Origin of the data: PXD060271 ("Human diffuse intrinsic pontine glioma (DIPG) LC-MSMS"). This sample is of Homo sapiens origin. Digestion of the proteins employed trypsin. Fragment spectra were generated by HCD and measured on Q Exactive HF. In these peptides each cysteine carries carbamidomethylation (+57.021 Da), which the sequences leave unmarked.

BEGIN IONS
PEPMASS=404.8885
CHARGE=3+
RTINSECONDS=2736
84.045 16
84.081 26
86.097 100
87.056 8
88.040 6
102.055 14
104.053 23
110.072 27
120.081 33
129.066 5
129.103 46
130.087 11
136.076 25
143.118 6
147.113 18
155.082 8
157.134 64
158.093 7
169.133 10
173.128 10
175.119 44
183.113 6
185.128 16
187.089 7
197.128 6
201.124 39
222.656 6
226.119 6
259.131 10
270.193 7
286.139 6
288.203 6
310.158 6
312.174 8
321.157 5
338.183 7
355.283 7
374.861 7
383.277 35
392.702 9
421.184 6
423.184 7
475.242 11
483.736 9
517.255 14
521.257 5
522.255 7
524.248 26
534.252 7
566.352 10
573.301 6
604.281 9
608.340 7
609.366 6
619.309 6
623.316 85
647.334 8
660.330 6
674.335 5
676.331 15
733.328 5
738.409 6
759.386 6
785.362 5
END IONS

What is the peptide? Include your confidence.
RLLPEEYHR
Confidence: 0.99

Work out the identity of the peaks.
84.045  E-H2O immonium
86.097  L/I immonium
102.055  E immonium
110.072  H immonium
136.076  Y immonium
158.093  y_1-NH3
175.119  y_1
270.193  b_2
355.283  a_3
383.277  b_3
475.242  y_3
604.281  y_4
733.328  y_5
738.409  b_6

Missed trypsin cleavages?
1, C-terminal to R1.

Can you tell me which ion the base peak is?
m/z 86.097 corresponds to L/I immonium, i.e. the immonium ion of leucine or isoleucine.

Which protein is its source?
RRP12-like protein (RRP12, Q5JTH9), residues 1022 to 1030.